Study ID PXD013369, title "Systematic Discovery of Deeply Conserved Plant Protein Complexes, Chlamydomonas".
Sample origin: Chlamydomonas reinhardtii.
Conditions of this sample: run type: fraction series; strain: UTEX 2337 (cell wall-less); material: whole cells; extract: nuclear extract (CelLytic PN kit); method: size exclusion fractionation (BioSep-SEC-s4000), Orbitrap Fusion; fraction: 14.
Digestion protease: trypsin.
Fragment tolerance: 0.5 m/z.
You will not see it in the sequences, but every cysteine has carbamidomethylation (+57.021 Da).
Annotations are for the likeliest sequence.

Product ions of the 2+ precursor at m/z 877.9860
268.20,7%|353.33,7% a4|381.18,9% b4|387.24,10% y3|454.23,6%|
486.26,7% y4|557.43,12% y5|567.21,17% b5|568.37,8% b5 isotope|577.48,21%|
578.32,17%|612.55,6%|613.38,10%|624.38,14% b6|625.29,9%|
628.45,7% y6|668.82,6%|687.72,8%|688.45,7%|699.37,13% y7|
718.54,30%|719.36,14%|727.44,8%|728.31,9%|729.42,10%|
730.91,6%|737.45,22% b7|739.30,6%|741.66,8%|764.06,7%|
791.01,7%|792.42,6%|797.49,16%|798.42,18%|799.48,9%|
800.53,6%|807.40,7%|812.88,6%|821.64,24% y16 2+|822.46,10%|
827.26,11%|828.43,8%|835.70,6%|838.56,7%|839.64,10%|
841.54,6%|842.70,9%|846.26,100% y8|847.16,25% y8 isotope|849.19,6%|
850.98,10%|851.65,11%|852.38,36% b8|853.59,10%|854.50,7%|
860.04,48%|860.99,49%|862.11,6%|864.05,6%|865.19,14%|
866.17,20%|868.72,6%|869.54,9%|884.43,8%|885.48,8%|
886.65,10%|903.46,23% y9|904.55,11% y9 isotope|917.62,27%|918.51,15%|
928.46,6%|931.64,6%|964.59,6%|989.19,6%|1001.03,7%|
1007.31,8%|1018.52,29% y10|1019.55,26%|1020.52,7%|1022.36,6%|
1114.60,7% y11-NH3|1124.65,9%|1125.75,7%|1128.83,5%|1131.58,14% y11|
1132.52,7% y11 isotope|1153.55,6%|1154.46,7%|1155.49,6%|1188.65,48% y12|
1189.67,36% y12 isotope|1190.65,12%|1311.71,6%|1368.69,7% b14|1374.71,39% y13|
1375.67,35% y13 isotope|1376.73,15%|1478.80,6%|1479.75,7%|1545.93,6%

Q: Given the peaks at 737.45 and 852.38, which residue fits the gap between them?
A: For a gap of 114.93, the match is aspartate (D), with residue mass 115.03.

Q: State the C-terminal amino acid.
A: Arginine, i.e. R.

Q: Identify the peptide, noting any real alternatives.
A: IPAVWGIDGM(ox)AAAVVLR
Match confidence: 99%

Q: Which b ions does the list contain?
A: b4, b5, b6, b7, b8 and b14.

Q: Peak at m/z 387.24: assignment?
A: Peak at m/z 387.24, assigned y3: the last 3 residues (VLR), charge 1+.